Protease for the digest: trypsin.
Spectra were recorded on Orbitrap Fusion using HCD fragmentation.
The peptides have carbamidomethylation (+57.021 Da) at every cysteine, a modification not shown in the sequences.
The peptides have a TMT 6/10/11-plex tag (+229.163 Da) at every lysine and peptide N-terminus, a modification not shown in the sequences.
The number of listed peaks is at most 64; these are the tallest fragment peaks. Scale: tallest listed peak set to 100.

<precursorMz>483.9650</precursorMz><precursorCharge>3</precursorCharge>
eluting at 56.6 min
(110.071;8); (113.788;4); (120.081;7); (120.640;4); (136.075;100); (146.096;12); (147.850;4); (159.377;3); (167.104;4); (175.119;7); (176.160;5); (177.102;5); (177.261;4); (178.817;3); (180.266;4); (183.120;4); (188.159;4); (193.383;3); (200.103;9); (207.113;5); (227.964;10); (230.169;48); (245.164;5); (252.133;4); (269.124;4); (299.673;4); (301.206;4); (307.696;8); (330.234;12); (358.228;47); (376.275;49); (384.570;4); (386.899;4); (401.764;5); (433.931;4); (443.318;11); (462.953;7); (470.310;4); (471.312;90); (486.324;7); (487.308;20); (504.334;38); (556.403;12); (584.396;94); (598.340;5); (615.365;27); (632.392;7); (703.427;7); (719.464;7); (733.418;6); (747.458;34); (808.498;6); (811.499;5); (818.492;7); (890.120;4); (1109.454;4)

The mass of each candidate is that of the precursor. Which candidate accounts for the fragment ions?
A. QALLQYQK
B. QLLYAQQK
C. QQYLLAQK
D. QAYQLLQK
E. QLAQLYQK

Select B (QLLYAQQK). Ion matches (b and y): 3 for A, 9 for B, 3 for C, 3 for D and 4 for E.

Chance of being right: 99%
Labelled peaks: immonium Y 136.08 | int AQ 200.10 | tag ion 230.17 | a1 330.23 | b1 358.23 | y1 376.28 | a2 443.32 | b2 471.31 | y2-H2O 486.32 | y2-NH3 487.31 | y2 504.33 | a3 556.40 | b3 584.40 | y3-NH3 615.37 | y3 632.39 | y4 703.43 | a4 719.46 | b4 747.46 | b5 818.49